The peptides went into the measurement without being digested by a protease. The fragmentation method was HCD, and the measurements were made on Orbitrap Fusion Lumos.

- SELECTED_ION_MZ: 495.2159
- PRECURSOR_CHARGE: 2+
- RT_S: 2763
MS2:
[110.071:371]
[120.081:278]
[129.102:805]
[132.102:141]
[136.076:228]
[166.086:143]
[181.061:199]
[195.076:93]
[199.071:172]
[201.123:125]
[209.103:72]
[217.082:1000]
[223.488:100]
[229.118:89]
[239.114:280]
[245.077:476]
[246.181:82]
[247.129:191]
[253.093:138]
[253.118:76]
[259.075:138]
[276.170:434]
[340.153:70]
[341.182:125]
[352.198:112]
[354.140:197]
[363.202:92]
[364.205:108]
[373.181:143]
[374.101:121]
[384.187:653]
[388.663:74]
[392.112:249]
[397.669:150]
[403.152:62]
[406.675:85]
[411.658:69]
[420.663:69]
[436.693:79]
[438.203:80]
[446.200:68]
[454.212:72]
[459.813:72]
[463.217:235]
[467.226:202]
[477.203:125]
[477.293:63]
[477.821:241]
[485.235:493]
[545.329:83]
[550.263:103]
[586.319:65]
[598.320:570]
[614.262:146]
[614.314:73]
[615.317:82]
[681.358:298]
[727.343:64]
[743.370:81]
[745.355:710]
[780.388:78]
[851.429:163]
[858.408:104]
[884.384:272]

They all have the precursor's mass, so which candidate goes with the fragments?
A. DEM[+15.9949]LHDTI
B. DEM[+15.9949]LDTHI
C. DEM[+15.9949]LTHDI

DEM[+15.9949]LTHDI, listed as C. b and y ions matched in the spectrum: 7 for A, 7 for B and 9 for C.

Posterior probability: 0.99
Fragment ions: 132.10: y1; 247.13: y2; 384.19: y3; 485.24: y4; 598.32: y5; 745.36: y6; 373.18: y6(2+); 245.08: b2; 392.11: b3; 229.12: y2-H2O; 467.23: y4-H2O; 681.36: y6-CH4SO; 727.34: y6-H2O; 341.18: y6-CH4SO(2+); 374.10: b3-H2O; 420.66: b7-H2O(2+); 217.08: a2; 463.22: prec-CH4SO(2+); 239.11: int(TH); 253.09: int(HD); 352.20: int(LTH); 354.14: int(THD); 110.07: H immonium